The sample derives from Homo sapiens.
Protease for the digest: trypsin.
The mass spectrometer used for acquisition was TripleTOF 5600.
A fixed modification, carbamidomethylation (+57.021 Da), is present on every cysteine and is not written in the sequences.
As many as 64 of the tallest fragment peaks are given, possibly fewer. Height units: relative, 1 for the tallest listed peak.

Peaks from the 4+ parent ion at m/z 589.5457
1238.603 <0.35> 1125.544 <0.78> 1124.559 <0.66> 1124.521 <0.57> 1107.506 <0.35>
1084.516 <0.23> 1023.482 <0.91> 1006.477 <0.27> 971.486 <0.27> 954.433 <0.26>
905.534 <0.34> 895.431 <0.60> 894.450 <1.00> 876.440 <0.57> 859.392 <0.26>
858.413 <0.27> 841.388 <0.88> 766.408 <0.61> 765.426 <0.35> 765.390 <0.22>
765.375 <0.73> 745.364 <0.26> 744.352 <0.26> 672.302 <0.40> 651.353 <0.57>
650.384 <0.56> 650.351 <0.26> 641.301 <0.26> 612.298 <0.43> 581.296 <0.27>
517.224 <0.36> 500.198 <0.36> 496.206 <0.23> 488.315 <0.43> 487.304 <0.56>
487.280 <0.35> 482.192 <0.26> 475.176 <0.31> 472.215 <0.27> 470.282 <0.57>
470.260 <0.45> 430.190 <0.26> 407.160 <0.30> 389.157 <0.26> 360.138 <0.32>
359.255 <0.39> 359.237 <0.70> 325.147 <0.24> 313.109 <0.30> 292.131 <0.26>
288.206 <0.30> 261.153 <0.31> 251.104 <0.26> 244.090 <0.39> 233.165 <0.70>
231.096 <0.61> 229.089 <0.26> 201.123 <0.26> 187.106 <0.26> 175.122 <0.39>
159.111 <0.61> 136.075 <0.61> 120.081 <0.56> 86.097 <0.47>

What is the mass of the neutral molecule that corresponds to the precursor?
By the relation M = (m/z − 1.00728) × 4, M is 2354.154 Da.

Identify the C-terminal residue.
R, that is, arginine.

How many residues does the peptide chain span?
20 residues.

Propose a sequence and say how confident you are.
SVNESLNNLFITEEDYQALR
Estimated confidence: 99%

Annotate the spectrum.
175.122 -> y1 | 288.206 -> y2 | 359.237 -> y3 | 487.304 -> y4 | 650.351 -> y5 | 765.390 -> y6 | 1023.482 -> y8 | 1124.521 -> y9 | 187.106 -> b2 | 430.190 -> b4 | 517.224 -> b5 | 744.352 -> b7 | 971.486 -> b9 | 1107.506 -> y9-NH3 | 1125.544 -> y19-H2O++ | 500.198 -> b5-NH3 | 612.298 -> b6-H2O | 159.111 -> a2 | 360.138 -> int. TEE | 86.097 -> L/I immonium | 120.081 -> F immonium | 136.075 -> Y immonium

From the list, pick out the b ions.
b2, b4, b5, b7 and b9.